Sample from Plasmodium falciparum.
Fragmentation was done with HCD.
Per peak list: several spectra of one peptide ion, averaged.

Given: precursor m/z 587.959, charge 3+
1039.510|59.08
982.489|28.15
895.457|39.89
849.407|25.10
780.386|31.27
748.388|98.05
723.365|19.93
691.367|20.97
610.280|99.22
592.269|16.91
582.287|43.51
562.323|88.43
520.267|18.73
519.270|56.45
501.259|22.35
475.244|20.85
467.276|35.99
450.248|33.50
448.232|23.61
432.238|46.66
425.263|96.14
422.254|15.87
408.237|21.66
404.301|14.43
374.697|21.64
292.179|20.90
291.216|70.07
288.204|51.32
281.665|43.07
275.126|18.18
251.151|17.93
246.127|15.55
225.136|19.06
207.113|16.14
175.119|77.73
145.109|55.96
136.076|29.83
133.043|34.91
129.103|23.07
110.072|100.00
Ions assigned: 110.072 -> immonium H, 133.043 -> immonium C(cam), 145.109 -> tag ion, 175.119 -> y1, 251.151 -> internal HL, 275.126 -> internal HH, 281.665 -> y4++, 288.204 -> y2, 292.179 -> b1, 374.697 -> y6++, 408.237 -> y3-NH3, 422.254 -> a3, 425.263 -> y3, 432.238 -> b3-H2O, 448.232 -> y7++, 450.248 -> b3, 562.323 -> y4, 582.287 -> parent-NH3+++, 592.269 -> b4-H2O, 610.280 -> b4, 691.367 -> y5, 723.365 -> b5, 748.388 -> y6, 780.386 -> b6, 849.407 -> b7-H2O, 895.457 -> y7, 982.489 -> y8, 1039.510 -> y9
Putative peptide: [iTRAQ4plex]-FGTC[Carbamidomethyl]IGSFGEHHLR
Posterior probability: 0.99
Mods: an iTRAQ 4-plex tag on the N-terminus and carbamidomethylation on C4 | Chemical formula: C75[13C]3H116N23[15N]O21S | Calculated monoisotopic mass: 1760.8539 Da | Bond coverage: 12 of 13 | Order not shown by the fragments: G2-T3